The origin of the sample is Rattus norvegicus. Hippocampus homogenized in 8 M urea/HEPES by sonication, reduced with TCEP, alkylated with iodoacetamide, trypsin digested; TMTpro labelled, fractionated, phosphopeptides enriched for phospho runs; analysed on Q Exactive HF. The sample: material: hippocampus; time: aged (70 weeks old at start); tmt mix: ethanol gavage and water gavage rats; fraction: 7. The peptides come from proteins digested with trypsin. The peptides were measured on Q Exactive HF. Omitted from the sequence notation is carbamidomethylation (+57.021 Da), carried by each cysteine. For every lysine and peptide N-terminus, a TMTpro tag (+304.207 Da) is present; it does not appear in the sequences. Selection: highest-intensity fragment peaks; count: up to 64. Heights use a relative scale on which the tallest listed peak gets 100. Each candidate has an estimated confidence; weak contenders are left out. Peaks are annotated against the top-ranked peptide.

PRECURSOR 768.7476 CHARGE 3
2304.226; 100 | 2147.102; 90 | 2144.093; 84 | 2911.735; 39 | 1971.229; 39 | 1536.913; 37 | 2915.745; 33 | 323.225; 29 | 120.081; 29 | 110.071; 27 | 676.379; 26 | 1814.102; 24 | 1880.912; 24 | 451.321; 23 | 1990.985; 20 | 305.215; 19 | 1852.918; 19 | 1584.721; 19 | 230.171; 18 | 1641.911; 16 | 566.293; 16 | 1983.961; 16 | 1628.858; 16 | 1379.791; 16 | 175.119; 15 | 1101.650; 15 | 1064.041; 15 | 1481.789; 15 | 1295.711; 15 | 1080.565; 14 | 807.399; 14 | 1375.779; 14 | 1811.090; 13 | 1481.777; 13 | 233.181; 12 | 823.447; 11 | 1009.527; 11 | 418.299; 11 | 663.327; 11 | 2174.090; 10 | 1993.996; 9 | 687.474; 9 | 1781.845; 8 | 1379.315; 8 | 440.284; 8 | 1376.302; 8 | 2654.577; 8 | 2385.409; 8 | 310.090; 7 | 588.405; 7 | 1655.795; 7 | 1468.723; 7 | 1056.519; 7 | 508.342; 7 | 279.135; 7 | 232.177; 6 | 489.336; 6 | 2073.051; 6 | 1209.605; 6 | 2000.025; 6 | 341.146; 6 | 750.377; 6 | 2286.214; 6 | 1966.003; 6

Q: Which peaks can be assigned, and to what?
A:
* 175.119 = y1
* 676.379 = y6
* 823.447 = y7
* 1009.527 = y8
* 1080.565 = y9
* 1209.605 = y10
* 1641.911 = y11
* 663.327 = b3
* 1295.711 = b6
* 1481.789 = b7
* 1628.858 = b8
* 2304.226 = precursor
* 120.081 = imm F
* 305.215 = tag ion

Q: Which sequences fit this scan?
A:
  NEDKEAWFPASFVR (prob. 99%)

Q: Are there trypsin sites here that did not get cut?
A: 1, namely after K4.

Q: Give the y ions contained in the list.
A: y1, y6, y7, y8, y9, y10 and y11.

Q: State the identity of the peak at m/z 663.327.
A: m/z 663.327 is b3: the first 3 residues (NED), charge 1+.

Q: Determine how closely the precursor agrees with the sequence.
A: We calculate m/z 768.7471, so the error is +0.6 ppm.